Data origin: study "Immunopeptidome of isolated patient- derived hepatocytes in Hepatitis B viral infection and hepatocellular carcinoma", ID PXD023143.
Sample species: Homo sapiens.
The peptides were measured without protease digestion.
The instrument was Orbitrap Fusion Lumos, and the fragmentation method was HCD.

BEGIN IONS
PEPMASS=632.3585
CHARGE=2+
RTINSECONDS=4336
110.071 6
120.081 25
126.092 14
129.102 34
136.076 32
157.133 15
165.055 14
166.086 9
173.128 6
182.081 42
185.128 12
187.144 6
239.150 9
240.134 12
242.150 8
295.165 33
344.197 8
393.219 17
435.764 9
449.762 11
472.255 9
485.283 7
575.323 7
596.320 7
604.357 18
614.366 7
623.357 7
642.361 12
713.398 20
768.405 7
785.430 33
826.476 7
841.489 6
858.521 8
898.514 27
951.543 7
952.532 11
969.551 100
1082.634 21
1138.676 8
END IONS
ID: KQPFVQGLALY
Estimated probability: 90%
Also possible: none
Elemental formula: C61H94N14O15 | Intensity explained: 71% | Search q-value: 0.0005 | Protein: Angiotensinogen (AGT, P01019) | Species: Homo sapiens | Observed mass: 1262.702 Da | Residues whose order the peaks leave open: K1-G7
Peaks accounted for:
ion	m/z
y1 +Y	182.081
y2 +L	295.165
b7	785.430
b7²⁺	393.219
b8 +L	898.514
b8²⁺	449.762
b9 +A	969.551
b9²⁺	485.283
b10 +L	1082.634
b2-H2O	239.150
b2-NH3	240.134
b7-NH3	768.405
b9-H2O	951.543
b9-NH3	952.532
prec-H2O²⁺	623.357
int LA-CO	157.133
int LA	185.128
int GLA	242.150
int PFV	344.197
int QPFV	472.255
int PFVQGL	642.361
immonium F	120.081
immonium Y	136.076